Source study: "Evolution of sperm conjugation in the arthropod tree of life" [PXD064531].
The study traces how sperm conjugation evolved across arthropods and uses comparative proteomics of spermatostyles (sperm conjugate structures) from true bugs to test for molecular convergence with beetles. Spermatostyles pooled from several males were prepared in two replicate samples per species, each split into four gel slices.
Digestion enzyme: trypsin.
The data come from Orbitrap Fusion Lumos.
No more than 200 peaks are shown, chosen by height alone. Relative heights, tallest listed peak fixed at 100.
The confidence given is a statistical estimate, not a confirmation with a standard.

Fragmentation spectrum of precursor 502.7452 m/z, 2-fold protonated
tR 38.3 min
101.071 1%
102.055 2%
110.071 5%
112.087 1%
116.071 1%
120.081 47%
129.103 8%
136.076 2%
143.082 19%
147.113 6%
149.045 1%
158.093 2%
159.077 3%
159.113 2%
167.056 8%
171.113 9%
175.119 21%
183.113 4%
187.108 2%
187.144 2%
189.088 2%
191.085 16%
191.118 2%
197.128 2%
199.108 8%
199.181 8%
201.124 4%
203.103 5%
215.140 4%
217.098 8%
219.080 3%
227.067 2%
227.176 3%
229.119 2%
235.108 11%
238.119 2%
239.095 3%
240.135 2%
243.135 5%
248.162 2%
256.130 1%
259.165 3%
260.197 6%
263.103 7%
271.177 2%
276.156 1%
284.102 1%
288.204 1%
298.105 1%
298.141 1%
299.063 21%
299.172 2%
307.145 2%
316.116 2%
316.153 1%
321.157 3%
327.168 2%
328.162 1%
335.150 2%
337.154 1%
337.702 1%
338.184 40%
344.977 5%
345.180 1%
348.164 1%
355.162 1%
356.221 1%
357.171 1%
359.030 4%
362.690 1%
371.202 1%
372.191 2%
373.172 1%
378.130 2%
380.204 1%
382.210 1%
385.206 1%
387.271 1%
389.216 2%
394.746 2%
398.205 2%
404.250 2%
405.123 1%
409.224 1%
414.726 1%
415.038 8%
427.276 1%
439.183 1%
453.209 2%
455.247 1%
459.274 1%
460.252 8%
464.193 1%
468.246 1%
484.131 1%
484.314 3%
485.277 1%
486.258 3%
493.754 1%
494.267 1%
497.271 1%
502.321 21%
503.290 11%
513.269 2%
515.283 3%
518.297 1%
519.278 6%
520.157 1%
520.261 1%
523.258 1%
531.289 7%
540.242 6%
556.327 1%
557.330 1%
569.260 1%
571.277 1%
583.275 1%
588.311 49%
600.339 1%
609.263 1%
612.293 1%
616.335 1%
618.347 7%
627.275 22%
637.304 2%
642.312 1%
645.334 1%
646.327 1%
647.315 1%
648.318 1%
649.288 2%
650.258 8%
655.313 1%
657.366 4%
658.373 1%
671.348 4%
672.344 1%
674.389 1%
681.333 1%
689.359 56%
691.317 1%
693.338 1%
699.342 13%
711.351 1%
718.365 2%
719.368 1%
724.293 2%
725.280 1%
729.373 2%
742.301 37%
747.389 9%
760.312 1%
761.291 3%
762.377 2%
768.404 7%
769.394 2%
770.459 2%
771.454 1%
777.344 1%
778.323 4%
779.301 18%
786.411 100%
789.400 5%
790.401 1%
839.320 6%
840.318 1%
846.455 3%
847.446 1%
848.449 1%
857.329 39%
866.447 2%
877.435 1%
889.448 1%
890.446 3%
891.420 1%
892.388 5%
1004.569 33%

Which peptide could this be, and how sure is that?
SMPTGAAVDR (0.99)

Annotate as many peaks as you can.
- 112.087: imm R-NH3
- 158.093: y1-NH3
- 175.119: y1
- 191.085: a2
- 219.080: b2
- 238.119: int(PTG-H2O)
- 256.130: int(PTG)
- 299.172: int(GAAV)
- 327.168: int(PTGA)
- 345.180: y7(2+)
- 371.202: y3-H2O
- 372.191: y3-NH3
- 389.216: y3
- 398.205: int(PTGAA)
- 460.252: y4
- 497.271: int(PTGAAV)
- 531.289: y5
- 588.311: y6
- 671.348: y7-H2O
- 689.359: y7
- 768.404: y8-H2O
- 786.411: y8
Likely interfering peptide: FDDSSDYR, 2+, precursor 502.70. Ions: b2 263.103, y2 338.184, b3 378.130, y3 453.209, y4 540.242, y5 627.275, y6 742.301, y7 857.329